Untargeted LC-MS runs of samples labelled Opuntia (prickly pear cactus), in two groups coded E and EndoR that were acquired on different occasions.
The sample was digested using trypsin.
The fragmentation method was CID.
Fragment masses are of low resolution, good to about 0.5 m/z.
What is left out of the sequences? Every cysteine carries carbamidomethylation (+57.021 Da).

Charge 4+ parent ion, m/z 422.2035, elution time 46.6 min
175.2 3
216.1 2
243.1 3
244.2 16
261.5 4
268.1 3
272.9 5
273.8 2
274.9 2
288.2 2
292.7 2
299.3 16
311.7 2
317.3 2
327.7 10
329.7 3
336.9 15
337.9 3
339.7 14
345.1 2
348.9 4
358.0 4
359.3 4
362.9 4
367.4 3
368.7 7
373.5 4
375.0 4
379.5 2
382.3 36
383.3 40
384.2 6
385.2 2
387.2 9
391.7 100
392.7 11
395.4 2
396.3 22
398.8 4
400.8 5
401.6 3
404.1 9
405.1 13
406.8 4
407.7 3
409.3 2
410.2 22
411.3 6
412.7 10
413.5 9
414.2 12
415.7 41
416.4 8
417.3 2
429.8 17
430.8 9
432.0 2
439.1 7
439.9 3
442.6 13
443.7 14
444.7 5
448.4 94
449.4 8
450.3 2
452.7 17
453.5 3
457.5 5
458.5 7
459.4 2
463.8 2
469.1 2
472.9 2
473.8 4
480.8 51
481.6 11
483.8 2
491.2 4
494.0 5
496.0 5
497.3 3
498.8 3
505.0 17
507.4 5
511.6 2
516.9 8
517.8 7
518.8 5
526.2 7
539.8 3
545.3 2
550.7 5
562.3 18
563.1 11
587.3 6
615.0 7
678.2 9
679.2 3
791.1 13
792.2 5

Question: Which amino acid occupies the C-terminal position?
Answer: That is arginine (R).

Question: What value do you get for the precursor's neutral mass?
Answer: In daltons, 1684.785, from (m/z − 1.00728) × 4.

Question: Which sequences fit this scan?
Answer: MHYMDLIQNHIDR, 99%

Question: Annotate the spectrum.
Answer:
y1+	175.2
y5++	327.7
y6++	391.7
y7++	448.4
y7+++	299.3
y8++	505.0
y9++	562.3
b5+	678.2
b5++	339.7
b6+	791.1
b6++	396.3
b7++	452.7
b3-H2O+	414.2
b6-H2O++	387.2
b7-H2O++	443.7
a3+	404.1
b5+ isotope	679.2
b6+ isotope	792.2

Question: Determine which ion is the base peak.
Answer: mz=391.7; ion=y6++; description=the last 6 residues (QNHIDR), charge 2+

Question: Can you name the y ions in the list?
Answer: y1, y5, y6, y7, y8 and y9.